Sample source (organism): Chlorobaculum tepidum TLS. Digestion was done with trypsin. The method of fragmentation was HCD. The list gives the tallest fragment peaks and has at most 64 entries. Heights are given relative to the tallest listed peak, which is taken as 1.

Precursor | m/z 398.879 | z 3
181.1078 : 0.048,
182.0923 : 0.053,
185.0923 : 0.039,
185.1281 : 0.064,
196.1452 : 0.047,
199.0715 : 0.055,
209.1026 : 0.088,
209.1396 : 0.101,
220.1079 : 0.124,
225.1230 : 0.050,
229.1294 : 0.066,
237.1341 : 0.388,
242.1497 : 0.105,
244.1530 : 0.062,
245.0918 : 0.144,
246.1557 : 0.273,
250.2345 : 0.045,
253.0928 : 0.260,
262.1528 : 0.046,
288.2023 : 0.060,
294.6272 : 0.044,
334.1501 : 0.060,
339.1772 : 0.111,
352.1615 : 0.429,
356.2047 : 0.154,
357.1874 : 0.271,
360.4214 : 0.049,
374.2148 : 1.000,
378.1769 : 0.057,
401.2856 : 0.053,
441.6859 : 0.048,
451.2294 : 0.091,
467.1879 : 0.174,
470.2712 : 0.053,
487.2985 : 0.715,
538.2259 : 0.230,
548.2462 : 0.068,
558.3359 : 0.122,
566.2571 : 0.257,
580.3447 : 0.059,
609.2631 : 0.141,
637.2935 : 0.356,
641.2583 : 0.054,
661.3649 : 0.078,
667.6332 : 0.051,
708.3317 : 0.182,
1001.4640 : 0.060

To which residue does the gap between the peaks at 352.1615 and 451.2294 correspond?
Observed 99.0679, residue mass 99.0684, matched to valine (V).

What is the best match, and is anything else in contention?
VHDVDAAIQAR
How sure: 99%

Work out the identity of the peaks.
374.21 is y3; 487.30 is y4; 352.16 is b3; 237.13 is b2; 637.29 is b6; 246.16 is y2; 357.19 is y3-NH3; 253.09 is int HD; 566.26 is b5; 708.33 is b7; 467.19 is int HDVD; 356.20 is y3-H2O; 558.34 is y5; 242.15 is int IQ; 209.14 is a2; 451.23 is b4; 548.25 is b5-H2O; 229.13 is y2-NH3; 185.13 is int AI; 244.15 is y4^2; 334.15 is b3-H2O; 470.27 is y4-NH3